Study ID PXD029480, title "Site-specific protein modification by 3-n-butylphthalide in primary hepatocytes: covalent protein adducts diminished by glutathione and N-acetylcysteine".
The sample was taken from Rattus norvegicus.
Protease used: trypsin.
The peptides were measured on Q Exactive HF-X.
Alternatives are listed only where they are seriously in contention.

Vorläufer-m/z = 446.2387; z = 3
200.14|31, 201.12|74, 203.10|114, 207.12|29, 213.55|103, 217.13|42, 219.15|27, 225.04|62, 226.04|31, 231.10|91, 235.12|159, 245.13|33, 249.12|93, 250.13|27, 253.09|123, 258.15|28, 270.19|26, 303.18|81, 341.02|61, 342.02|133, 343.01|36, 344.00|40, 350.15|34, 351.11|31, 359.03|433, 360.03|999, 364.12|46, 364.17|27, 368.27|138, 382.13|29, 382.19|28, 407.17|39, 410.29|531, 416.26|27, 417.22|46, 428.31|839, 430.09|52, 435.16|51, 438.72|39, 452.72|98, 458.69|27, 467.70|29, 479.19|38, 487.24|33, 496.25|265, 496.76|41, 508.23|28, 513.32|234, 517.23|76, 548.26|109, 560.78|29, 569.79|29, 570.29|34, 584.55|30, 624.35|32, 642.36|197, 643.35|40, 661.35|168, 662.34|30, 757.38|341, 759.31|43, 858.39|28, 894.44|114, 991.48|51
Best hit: VVFPHDEPLAGR
Reliability: confident
Also possible: none close
Modified residues: none
Theoretical neutral mass: 1335.6935 Da
Explained intensity: 22%
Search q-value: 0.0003
Neutral mass: 1335.694 Da
Order not shown by the fragments: A10-R12
Peak annotations:
200.14|31 = unassigned, 201.12|74 = unassigned, 203.10|114 = unassigned, 207.12|29 = unassigned, 213.55|103 = unassigned, 217.13|42 = unassigned, 219.15|27 = unassigned, 225.04|62 = unassigned, 226.04|31 = unassigned, 231.10|91 = unassigned, 235.12|159 = unassigned, 245.13|33 = unassigned, 249.12|93 = unassigned, 250.13|27 = unassigned, 253.09|123 = unassigned, 258.15|28 = unassigned, 270.19|26 = unassigned, 303.18|81 = y3, 341.02|61 = unassigned, 342.02|133 = unassigned, 343.01|36 = unassigned, 344.00|40 = unassigned, 350.15|34 = unassigned, 351.11|31 = unassigned, 359.03|433 = unassigned, 360.03|999 = unassigned, 364.12|46 = unassigned, 364.17|27 = unassigned, 368.27|138 = unassigned, 382.13|29 = unassigned, 382.19|28 = unassigned, 407.17|39 = unassigned, 410.29|531 = unassigned, 416.26|27 = y4, 417.22|46 = unassigned, 428.31|839 = unassigned, 430.09|52 = unassigned, 435.16|51 = unassigned, 438.72|39 = y8-H2O^2, 452.72|98 = unassigned, 458.69|27 = unassigned, 467.70|29 = unassigned, 479.19|38 = internal-PHDE, 487.24|33 = y9-H2O^2, 496.25|265 = y9^2, 496.76|41 = unassigned, 508.23|28 = unassigned, 513.32|234 = y5, 517.23|76 = unassigned, 548.26|109 = unassigned, 560.78|29 = y10-H2O^2, 569.79|29 = y10^2, 570.29|34 = y10^2+i, 584.55|30 = unassigned, 624.35|32 = y6-H2O, 642.36|197 = y6, 643.35|40 = unassigned, 661.35|168 = unassigned, 662.34|30 = unassigned, 757.38|341 = y7, 759.31|43 = unassigned, 858.39|28 = unassigned, 894.44|114 = y8, 991.48|51 = y9